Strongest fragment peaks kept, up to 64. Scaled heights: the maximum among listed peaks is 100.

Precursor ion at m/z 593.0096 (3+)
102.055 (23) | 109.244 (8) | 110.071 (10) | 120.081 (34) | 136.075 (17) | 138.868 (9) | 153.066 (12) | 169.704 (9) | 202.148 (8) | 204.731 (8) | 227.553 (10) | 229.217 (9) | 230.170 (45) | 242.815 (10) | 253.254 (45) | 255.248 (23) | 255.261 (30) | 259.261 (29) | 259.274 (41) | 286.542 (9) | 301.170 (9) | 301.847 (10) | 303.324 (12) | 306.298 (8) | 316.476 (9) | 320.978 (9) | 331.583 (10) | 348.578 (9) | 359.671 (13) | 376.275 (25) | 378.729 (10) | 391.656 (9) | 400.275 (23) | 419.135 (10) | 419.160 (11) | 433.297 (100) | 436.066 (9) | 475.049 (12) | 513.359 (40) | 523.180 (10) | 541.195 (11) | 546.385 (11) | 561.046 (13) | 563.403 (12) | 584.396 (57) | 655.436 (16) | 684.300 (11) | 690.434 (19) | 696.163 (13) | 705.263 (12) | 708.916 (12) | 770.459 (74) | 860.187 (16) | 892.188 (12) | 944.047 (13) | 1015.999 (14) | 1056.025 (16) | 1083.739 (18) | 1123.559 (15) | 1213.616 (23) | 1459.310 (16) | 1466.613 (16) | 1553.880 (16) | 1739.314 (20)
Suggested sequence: [TMT6plex]-GILAADESTGSIGK[TMT6plex], confident
Mods: a TMT 6/10/11-plex tag on the N-terminus and a TMT 6/10/11-plex tag on K14
Elemental formula: C71[13C]8H135N17[15N]2O26
Error: +2.0 ppm
Cleavages seen: 9 of 13
Order not fixed by the main ion series: G1-I2, E7-T9, G10-S11
Assigned peaks:
  433.30 y2
  770.46 b6
  584.40 b4
  230.17 intact tag
  513.36 b3
  376.28 y1
  102.06 imm E
  400.28 b2
  1213.62 b11-18
  690.43 y5
  655.44 b5
  546.39 y3

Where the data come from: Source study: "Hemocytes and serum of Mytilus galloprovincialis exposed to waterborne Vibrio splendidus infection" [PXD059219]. The analysed material came from Mytilus galloprovincialis. Hemolymph pools centrifuged into hemocytes and serum; urea/thiourea/CHAPS lysis, acetone precipitation, TCEP/IAA, trypsin digestion; TMT-10plex labelling (5 control, 5 infected), high-pH reversed-phase fractionation into 8 fractions; nanoLC-MS/MS on LTQ-Orbitrap Elite. The sample: run type: fraction series; material: hemocytes; tmt mix: 5 control and 5 Vibrio splendidus infected pools; fraction: high pH fraction 5. Proteins were proteolysed with trypsin. Analysis was carried out on LTQ Orbitrap Elite.